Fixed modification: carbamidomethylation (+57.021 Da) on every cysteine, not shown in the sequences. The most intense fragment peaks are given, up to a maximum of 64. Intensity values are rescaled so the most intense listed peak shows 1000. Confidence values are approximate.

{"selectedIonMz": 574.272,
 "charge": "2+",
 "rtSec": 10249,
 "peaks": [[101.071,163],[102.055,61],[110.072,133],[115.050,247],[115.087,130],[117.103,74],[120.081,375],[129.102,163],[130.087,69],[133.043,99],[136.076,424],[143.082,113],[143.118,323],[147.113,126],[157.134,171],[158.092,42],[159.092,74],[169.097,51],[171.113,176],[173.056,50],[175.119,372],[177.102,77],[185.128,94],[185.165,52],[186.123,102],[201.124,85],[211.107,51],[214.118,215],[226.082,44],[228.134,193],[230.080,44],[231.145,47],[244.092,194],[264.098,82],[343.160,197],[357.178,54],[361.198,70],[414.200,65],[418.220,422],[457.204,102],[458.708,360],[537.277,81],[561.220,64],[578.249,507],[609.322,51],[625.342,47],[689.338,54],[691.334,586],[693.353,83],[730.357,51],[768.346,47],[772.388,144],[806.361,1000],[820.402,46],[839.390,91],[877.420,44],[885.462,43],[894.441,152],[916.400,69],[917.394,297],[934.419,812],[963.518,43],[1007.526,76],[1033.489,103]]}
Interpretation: (+43.01)-AVQDLCGWR
Certainty: 99%
Monoisotopic mass: 1146.5240 Da
Intensity explained: 61%
Bonds covered: 8 of 8
From protein: Protein RCC2 (RCC2, Q9P258)
Observed mass: 1146.529 Da
Fragment matches: 101.07 = imm. Q, 115.05 = b1+, 133.04 = imm. C(cam), 158.09 = y1-NH3+, 159.09 = imm. W, 175.12 = y1+, 186.12 = a2+, 214.12 = b2+, 228.13 = internal VQ, 244.09 = internal QD, 343.16 = internal VQD, 357.18 = internal QDL, 361.20 = y2+, 418.22 = y3+, 457.20 = b4+, 458.71 = y7-H2O++, 561.22 = y4-NH3+, 578.25 = y4+, 691.33 = y5+, 806.36 = y6+, 916.40 = y7-H2O+, 917.39 = y7-NH3+, 934.42 = y7+, 1033.49 = y8+

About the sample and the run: Taxonomy: Homo sapiens. The proteins had been digested by trypsin. Fragmentation was done with HCD.